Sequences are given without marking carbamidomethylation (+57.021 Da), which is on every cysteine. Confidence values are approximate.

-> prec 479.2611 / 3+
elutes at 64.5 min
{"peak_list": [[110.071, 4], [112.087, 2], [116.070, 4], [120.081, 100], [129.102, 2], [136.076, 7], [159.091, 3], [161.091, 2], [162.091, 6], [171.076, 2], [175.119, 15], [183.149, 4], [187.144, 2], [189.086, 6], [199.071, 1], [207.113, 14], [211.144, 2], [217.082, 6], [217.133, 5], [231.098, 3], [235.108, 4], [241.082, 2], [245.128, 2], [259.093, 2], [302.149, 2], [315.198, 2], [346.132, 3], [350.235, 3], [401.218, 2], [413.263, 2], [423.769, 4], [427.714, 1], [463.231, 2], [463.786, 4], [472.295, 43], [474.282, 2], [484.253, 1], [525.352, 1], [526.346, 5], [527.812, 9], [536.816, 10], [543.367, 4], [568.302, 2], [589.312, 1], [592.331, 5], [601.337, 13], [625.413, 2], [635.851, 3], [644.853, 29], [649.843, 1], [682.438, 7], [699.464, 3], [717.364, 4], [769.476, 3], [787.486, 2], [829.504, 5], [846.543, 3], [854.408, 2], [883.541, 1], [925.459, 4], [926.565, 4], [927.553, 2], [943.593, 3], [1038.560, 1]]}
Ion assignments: Imm-R-NH3 112.09; Imm-F 120.08; y1+ 175.12; int SE-CO 189.09; int SE-H2O 199.07; a2+ 207.11; int SE 217.08; int PF-CO 217.13; int EE-CO 231.10; b2+ 235.11; int EE-H2O 241.08; int PF 245.13; int EE 259.09; int PFG 302.15; y6++ 350.24; int PFGV 401.22; y3-NH3+ 413.26; y7++ 423.77; y8-NH3++ 463.79; y8++ 472.30; y4-NH3+ 526.35; y9-H2O++ 527.81; y9++ 536.82; y4+ 543.37; y10-H2O++ 592.33; y10++ 601.34; y5-NH3+ 625.41; y11-H2O++ 635.85; y11++ 644.85; y6-NH3+ 682.44; y6+ 699.46; y7-NH3+ 829.50; y8-NH3+ 926.57
Possible peptides:
1. FSEEPFGVIVRR [confident]
Elemental formula: C66H102N18O18; Precursor mass error: -0.3 ppm; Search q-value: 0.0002; Order taken from the database: G7-V8, I9-R11

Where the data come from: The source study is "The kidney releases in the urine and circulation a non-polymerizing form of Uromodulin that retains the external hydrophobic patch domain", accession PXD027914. The sample derives from Homo sapiens. Sample details: material: urine; method: Orbitrap Exploris 480, FAIMS 3 compensation voltages, 180 min gradient. Proteins were digested with trypsin. Peptides were fragmented with HCD.